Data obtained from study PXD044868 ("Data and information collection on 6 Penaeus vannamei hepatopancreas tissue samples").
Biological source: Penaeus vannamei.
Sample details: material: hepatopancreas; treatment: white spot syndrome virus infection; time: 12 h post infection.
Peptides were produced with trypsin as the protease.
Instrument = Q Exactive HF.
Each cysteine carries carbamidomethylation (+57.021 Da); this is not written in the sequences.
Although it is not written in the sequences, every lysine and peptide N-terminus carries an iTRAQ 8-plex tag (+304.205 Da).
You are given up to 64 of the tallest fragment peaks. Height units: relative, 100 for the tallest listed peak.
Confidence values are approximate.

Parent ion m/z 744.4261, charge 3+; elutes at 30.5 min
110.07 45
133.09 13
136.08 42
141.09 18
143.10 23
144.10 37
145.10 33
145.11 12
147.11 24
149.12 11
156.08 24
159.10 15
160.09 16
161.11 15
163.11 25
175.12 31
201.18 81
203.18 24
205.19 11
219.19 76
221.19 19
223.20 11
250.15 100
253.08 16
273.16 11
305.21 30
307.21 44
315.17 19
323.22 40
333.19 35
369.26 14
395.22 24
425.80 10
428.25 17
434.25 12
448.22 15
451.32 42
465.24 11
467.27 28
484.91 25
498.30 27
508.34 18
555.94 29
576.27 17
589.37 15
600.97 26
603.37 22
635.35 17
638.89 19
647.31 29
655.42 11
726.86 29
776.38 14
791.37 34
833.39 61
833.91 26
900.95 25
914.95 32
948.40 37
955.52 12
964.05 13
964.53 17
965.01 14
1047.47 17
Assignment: EKEPIAAGGDFGK
Estimated probability: 90%
Also possible: none
Elemental formula: C79[13C]21H163N24[15N]3O29 | Monoisotopic mass: 2230.2726 Da | Share of listed intensity explained: 10% | Bonds covered: 7 of 12 | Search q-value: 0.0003 | Protein match: Spectrin alpha chain (C7M84_018870, A0A3R7LUE4) | Residues: 912-924 | Taxon: Penaeus vannamei | Order not shown by the fragments: K2-E3, P4-I5, A7-D10
Identified fragments: 451.32: y1, 498.30: b3²⁺, 603.37: b5²⁺, 638.89: b6²⁺, 508.34: y2, 434.25: b1, 955.52: y7, 655.42: y3